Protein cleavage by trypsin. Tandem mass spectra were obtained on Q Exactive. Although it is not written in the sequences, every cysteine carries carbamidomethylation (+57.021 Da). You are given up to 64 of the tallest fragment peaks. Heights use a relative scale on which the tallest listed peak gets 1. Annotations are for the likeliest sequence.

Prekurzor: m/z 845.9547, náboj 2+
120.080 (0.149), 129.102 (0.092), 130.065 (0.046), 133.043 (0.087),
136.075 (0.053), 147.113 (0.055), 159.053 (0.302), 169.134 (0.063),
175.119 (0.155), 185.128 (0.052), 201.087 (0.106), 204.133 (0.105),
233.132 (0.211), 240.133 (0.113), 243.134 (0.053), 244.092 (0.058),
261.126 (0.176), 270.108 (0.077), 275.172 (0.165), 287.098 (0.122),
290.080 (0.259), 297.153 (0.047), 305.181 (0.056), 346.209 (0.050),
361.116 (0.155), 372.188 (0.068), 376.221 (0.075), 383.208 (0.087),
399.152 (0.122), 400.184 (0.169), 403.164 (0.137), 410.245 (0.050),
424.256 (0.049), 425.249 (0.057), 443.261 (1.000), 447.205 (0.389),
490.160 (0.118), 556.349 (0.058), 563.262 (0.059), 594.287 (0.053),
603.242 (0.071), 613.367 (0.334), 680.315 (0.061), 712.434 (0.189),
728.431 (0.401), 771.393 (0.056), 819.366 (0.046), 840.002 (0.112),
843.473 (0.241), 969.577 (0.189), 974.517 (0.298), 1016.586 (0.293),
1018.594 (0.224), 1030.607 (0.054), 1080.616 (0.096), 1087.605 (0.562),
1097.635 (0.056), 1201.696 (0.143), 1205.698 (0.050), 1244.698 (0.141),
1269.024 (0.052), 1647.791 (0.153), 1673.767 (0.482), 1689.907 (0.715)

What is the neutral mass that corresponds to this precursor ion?
Using (m/z − 1.00728) × 2, the mass is 1689.895 Da.

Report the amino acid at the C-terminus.
Lysine (K).

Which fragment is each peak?
728.431 (y8) | 447.205 (b3) | 613.367 (y7-H2O) | 233.132 (a2) | 969.577 (y11) | 261.126 (b2) | 120.080 (immonium F) | 1244.698 (y13) | 240.133 (int(PAA)) | 1080.616 (y12-NH3) | 129.102 (y1-H2O) | 383.208 (b3-CH4SO) | 376.221 (y4) | 305.181 (y3) | 1097.635 (y12) | 147.113 (y1) | 424.256 (int(PAAIA))

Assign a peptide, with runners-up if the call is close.
M(ox)LWFQGAIPAAIASAK
Conf.: 99%

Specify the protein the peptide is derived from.
UBX domain-containing protein 4 (Ubxn4, Q5HZY0), residues 1 to 16.

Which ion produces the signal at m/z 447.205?
That peak, m/z 447.205, is b3: the first 3 residues (MLW), charge 1+.

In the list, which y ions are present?
y1, y3, y4, y8, y11, y12 and y13.

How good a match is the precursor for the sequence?
+2.1 ppm, based on a calculated m/z of 845.9529.